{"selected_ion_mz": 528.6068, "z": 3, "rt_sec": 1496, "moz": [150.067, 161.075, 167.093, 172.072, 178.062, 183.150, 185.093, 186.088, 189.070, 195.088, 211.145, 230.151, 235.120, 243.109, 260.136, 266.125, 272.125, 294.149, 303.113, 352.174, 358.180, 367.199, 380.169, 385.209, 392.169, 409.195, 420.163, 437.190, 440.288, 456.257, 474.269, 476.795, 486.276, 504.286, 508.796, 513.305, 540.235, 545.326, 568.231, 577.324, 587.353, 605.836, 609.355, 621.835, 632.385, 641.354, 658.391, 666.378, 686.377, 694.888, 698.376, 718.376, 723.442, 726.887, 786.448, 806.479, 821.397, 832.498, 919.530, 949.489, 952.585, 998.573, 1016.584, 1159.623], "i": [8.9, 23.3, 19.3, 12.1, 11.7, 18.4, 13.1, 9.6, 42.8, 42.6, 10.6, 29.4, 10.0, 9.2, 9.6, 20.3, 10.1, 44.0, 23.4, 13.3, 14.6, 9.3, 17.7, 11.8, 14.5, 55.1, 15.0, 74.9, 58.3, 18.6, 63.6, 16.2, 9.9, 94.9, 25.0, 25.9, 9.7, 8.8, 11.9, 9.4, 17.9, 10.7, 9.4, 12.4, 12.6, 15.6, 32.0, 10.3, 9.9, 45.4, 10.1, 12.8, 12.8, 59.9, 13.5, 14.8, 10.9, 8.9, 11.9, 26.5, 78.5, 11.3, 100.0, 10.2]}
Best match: MGNAGHPSSLKPIM[Oxidation]K - confident, 98%
Mods: oxidation on M14; Elemental formula: C67H114N20O20S2; Monoisotopic mass: 1582.7960 Da; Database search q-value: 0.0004
Explained peaks:
a2	161.075
b2	189.070
y2-CH4SO	230.151
internal GNA	243.109
internal AGH	266.125
internal PSS	272.125
y2	294.149
b3	303.113
internal PIM[Oxidation]	358.180
internal NAGH	380.169
internal PSSL	385.209
y4-CH4SO	440.288
y9-CH4SO++	476.795
y4-H2O	486.276
y4	504.286
y9++	508.796
internal PSSLK	513.305
a6	540.235
y10-CH4SO++	545.326
b6	568.231
y10++	577.324
y11++	605.836
y12-CH4SO++	609.355
y5	632.385
y12++	641.354
y13-CH4SO++	666.378
y14-CH4SO++	694.888
y13++	698.376
y14-NH3++	718.376
y14++	726.887
y7	832.498
y8	919.530
y9-CH4SO	952.585
y9-H2O	998.573
y9	1016.584

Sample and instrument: The analysed material came from Danio rerio. enzyme=trypsin. Fragmentation used: HCD.